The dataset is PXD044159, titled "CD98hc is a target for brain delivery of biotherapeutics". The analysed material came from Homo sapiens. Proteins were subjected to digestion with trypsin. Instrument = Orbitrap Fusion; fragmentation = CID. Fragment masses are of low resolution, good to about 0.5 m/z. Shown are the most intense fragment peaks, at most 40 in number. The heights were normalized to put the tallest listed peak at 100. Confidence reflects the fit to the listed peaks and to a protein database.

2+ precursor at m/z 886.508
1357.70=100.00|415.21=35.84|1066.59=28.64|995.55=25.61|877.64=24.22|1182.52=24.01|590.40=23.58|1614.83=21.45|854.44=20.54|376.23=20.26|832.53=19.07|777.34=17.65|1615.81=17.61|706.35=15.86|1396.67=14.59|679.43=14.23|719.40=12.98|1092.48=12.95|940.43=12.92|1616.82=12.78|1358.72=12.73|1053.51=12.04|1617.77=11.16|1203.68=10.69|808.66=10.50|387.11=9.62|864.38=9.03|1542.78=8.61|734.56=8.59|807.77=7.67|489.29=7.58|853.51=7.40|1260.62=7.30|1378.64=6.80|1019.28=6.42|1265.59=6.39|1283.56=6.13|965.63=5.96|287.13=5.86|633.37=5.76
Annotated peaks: b1+ 287.13; y1+ 376.23; a2+ 387.11; b2+ 415.21; y2+ 489.29; y3+ 590.40; b10-H2O++ 633.37; y10++ 679.43; b5+ 706.35; y4+ 719.40; y11-H2O++ 734.56; b6+ 777.34; y5+ 832.53; precursor-H2O++ 877.64; b7+ 940.43; y6+ 995.55; b8+ 1053.51; y7+ 1066.59; b9+ 1182.52; y8+ 1203.68; y9+ 1260.62; b10-H2O+ 1265.59; b10+ 1283.56; y10+ 1357.70; y10+ iso1 1358.72; b11-H2O+ 1378.64; b11+ 1396.67
Likeliest peptide: (+229.16)-GQPGHAYLETLK(+229.16) (99%)
PTMs: a TMT 6/10/11-plex tag on the N-terminus and a TMT 6/10/11-plex tag on K12
Molecular formula: C75[13C]8H132N18[15N]2O22
Intensity explained: 76%
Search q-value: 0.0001
Protein: Utrophin (UTRN, P46939)
Location: 906-917
Protein's organism: Homo sapiens
Measured neutral mass: 1771.001 Da
Residues the ladder does not order: none